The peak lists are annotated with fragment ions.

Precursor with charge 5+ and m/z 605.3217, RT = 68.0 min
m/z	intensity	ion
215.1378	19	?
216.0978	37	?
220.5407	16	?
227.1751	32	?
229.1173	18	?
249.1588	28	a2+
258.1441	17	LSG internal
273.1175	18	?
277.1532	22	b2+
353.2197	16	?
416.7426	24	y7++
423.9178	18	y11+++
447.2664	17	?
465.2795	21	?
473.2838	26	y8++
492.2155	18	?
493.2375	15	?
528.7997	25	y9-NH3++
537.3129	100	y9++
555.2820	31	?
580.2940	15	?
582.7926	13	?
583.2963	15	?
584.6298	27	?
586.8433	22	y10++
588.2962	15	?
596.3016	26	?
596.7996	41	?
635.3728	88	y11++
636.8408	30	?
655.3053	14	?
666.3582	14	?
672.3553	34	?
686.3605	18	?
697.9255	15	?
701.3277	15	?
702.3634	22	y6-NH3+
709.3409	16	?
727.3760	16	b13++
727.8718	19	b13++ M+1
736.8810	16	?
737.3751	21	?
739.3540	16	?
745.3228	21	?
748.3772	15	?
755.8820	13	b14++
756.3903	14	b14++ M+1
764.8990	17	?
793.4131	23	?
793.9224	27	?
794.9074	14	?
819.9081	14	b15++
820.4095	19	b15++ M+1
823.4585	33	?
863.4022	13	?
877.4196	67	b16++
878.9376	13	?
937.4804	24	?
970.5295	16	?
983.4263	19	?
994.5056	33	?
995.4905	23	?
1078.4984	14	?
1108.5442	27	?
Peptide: LYVELHRGEELGGGQDPVQLLSGFPRR
Estimated confidence: 0.90
Modified residues: none
Elemental formula: C134H212N40O40
Mass error: -2.1 ppm
Bond coverage: 9 of 26
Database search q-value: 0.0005
Taxon: Homo sapiens
Measured neutral mass: 3021.572 Da
Order taken from the database: L1-Y2, V3-G13, L21-R27

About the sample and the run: Sample origin: Homo sapiens. Recorded for this sample: strain: HEK293; material: cell lysate; extract: GFP-Trap affinity pull-down. enzyme=trypsin. These are HCD spectra acquired on Q Exactive HF-X.